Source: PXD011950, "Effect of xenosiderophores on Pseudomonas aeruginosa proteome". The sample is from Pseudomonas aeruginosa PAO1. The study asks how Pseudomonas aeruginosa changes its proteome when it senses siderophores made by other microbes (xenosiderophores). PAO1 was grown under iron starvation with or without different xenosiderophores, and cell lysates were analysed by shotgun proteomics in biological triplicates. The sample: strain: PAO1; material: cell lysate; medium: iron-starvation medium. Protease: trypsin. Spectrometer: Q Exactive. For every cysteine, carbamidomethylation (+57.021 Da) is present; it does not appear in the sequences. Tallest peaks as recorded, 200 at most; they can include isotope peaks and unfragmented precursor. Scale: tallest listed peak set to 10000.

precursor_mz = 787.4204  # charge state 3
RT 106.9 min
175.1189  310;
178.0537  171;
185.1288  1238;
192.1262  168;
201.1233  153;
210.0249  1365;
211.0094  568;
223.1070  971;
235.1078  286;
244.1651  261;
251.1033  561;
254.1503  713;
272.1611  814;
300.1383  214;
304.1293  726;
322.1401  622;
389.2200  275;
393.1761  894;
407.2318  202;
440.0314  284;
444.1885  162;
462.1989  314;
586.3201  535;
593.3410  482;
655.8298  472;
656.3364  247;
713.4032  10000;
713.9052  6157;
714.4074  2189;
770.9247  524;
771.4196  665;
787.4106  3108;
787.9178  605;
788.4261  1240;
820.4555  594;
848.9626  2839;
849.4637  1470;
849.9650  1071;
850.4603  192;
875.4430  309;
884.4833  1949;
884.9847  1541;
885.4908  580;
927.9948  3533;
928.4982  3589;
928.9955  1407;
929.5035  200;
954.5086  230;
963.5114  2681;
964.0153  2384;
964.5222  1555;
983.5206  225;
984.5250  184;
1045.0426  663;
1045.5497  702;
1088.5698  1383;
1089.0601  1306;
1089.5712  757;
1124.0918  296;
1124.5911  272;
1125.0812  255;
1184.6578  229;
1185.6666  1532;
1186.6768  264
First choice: IASYASAGVDPAIMGIGPVSATRR, high
Mass error: +3.2 ppm; Explained intensity: 78%; Species: Pseudomonas aeruginosa; Measured neutral mass: 2359.239 Da
Assigned peaks: [(175.1189, "y1 +R"), (713.4032, "y14 2+"), (770.9247, "y15 2+ +D"), (820.4555, "y16 2+ +V"), (848.9626, "y17 2+ +G"), (884.4833, "y18 2+ +A"), (927.9948, "y19 2+ +S"), (963.5114, "y20 2+ +A"), (1045.0426, "y21 2+ +Y"), (1088.5698, "y22 2+ +S"), (1124.0918, "y23 2+ +A"), (185.1288, "b2 +IA"), (272.1611, "b3 +S"), (954.5086, "y20-H2O 2+"), (254.1503, "b3-H2O"), (244.1651, "a3"), (223.1070, "int(SY-CO)"), (235.1078, "int(YA)"), (251.1033, "int(SY)"), (304.1293, "int(ASY-H2O)"), (322.1401, "int(ASY)"), (393.1761, "int(ASYA)"), (713.9052, "y14 2+ isotope"), (714.4074, "y14 2+ 2nd isotope"), (771.4196, "y15 2+ isotope"), (849.4637, "y17 2+ isotope"), (849.9650, "y17 2+ 2nd isotope"), (850.4603, "y17 2+ 3rd isotope"), (884.9847, "y18 2+ isotope"), (885.4908, "y18 2+ 2nd isotope"), (928.4982, "y19 2+ isotope"), (928.9955, "y19 2+ 2nd isotope"), (929.5035, "y19 2+ 3rd isotope"), (964.0153, "y20 2+ isotope"), (964.5222, "y20 2+ 2nd isotope"), (1045.5497, "y21 2+ isotope"), (1124.5911, "y23 2+ isotope")]